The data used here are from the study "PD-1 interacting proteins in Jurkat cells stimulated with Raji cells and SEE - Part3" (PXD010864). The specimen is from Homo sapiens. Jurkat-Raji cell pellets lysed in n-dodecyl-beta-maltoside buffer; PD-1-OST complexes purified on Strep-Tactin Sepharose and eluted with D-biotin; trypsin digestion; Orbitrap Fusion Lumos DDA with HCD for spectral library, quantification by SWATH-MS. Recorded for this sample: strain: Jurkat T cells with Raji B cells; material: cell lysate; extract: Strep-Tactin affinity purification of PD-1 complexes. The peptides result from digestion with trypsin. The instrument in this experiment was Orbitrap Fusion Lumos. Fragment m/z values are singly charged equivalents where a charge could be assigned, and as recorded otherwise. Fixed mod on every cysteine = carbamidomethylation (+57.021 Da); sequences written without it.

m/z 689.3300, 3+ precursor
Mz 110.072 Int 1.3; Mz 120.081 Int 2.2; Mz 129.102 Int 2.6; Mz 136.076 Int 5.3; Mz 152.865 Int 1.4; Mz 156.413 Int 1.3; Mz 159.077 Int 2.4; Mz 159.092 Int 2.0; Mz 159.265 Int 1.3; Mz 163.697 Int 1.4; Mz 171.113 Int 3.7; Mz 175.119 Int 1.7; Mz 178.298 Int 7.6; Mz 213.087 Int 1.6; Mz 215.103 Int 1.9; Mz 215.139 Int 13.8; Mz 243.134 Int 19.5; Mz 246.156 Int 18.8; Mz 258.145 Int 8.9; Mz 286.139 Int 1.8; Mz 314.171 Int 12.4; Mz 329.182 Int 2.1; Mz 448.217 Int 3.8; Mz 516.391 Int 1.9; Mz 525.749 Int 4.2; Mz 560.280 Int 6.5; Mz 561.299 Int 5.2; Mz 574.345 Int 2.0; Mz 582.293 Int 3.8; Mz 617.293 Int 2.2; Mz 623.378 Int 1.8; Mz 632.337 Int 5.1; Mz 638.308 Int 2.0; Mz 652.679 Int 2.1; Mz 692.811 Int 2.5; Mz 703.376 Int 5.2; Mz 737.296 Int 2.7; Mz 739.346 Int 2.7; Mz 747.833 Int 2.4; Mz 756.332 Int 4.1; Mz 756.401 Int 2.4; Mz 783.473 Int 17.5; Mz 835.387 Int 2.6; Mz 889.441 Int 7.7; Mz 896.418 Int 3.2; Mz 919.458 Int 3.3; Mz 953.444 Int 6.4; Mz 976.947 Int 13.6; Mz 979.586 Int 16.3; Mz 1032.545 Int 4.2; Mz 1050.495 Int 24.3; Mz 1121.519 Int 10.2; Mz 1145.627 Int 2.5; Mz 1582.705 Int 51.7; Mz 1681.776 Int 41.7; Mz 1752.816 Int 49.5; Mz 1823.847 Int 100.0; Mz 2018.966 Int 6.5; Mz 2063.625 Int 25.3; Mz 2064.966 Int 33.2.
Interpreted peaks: 171.113 AV internal; 175.119 y1+; 215.139 a2+; 243.134 b2+; 246.156 y2+; 314.171 b3+; 448.217 y4+; 561.299 y5+; 632.337 y6+; 703.376 y7+; 747.833 y14-NH3++; 756.332 y14++; 889.441 y9+; 976.947 y19++; 1582.705 y15+; 1681.776 y16+; 1752.816 y17+; 1823.847 y18+
Candidate peptides: {"LEAAVAQSEQQGEAALSDAR with a sodium ion in place of a proton (+21.982 Da); the site is not settled": "highly likely"}
Precursor neutral mass: 2064.968 Da